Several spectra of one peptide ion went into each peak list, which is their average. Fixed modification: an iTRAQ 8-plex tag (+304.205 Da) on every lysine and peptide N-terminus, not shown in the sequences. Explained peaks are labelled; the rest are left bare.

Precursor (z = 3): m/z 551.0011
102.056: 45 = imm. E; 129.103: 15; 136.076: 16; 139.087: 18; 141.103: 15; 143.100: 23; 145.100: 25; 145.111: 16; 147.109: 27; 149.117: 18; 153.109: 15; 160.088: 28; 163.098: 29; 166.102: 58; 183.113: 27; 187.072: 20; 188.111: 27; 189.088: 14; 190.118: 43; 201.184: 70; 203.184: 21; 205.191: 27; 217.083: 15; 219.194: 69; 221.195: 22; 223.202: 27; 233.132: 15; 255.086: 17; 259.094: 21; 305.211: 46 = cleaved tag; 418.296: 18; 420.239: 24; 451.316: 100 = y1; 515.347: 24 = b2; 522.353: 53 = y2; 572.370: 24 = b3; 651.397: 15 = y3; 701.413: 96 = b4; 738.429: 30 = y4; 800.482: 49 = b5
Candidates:
1. PIGEVLSEAK, almost certain
PTMs: only the fixed ones
Chemical formula: C60[13C]14H127N17[15N]2O22
Intensity explained: 38%
Protein: Ribosomal protein uS12 methylthiotransferase RimO (rimO, P0AEI4)
Protein's organism: Escherichia coli
Residues whose order the peaks leave open: P1-I2

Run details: Species: Escherichia coli. Fragmentation was done with HCD.